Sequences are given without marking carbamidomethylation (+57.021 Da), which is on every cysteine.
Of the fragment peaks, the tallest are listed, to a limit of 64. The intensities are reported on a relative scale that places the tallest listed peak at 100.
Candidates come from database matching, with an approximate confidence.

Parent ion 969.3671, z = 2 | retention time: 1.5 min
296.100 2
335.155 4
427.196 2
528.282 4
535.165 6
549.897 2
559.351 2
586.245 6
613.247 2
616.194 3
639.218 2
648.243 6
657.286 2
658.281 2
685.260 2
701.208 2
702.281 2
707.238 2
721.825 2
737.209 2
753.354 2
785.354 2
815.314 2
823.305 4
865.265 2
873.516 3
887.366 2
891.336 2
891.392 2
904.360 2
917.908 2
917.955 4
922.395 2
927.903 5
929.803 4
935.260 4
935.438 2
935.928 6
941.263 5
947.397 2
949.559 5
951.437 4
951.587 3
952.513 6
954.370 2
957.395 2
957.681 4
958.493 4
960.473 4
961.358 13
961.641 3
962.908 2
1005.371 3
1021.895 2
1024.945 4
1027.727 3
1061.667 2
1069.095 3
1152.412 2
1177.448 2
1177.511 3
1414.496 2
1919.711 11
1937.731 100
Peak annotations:
1937.731	p+
535.165	b4+
586.245	y4+
648.243	b5+
335.155	y2+
887.366	y7+
815.314	y13-NH3++
702.281	y11++
657.286	y5+
891.336	b7+
Matches:
#1 MCQDLNECETAHNCR, 0.45
#2 MCQDINECETAHNCR, 0.45
These differ only by I and L, which have the same mass.
Neutral mass: 1936.720 Da

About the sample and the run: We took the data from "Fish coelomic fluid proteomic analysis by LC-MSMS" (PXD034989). Cleavage enzyme: trypsin. The instrument was timsTOF Pro.